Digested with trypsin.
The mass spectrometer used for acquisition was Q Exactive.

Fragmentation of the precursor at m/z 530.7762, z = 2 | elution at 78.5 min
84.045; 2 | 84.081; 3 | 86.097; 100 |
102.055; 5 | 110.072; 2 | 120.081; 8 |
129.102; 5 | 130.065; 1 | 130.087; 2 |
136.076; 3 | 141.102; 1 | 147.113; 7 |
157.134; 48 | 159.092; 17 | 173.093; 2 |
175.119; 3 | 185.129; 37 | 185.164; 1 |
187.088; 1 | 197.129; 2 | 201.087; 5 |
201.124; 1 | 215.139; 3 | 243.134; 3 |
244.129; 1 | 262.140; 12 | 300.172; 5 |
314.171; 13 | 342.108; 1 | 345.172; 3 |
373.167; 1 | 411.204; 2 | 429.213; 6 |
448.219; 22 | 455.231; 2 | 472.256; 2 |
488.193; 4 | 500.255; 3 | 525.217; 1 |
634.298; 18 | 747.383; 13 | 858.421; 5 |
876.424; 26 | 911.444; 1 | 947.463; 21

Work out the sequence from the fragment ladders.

Precursor m/z 530.7762, charge 2+, neutral mass 1059.538 Da.

y series (read from the C-terminus; start 19.018, water plus a proton):
y1 147.113: +128.095 = K
y2 262.140: +115.027 = D
y3 448.219: +186.079 = W
y4 634.298: +186.079 = W
y5 747.383: +113.085 = L/I
y6 876.424: +129.041 = E
y7 947.463: +71.039 = A
Delta mass, final y ion to intact peptide (MH+): 113.08 = L/I

b-ion ladder, read starting at the N-terminus, from a single proton (1.007):
b2 185.129: +184.122 = perhaps A + L/I (order unknown)
b3 314.171: +129.042 = E

So the match is LAELWWDK, and its mass works out to 1059.539 Da. Note that the steps do not separate L from I.

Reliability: confident, 99%
Annotated peaks:
| m/z | ion |
|---|---|
| 86.097 | imm(L/I) |
| 157.134 | a2 |
| 185.129 | b2 |
| 876.424 | y6 |
| 448.219 | y3 |
| 947.463 | y7 |
| 634.298 | y4 |
| 159.092 | imm(W) |
| 747.383 | y5 |
| 314.171 | b3 |
| 262.140 | y2 |
| 147.113 | y1 |
| 429.213 | internal ELW |
| 858.421 | y6-H2O |
| 102.055 | imm(E) |
| 201.087 | internal AE |
| 300.172 | internal LW |
| 129.102 | y1-H2O |
| 488.193 | internal WWD |
| 84.081 | imm(K-NH3) |
| 215.139 | internal EL-CO |
| 243.134 | internal EL |
| 345.172 | internal WW-CO |
| 411.204 | internal ELW-H2O |
| 130.087 | y1-NH3 |
| 84.045 | imm(E-H2O) |
| 173.093 | internal AE-CO |
| 244.129 | y2-H2O |
| 373.167 | internal WW |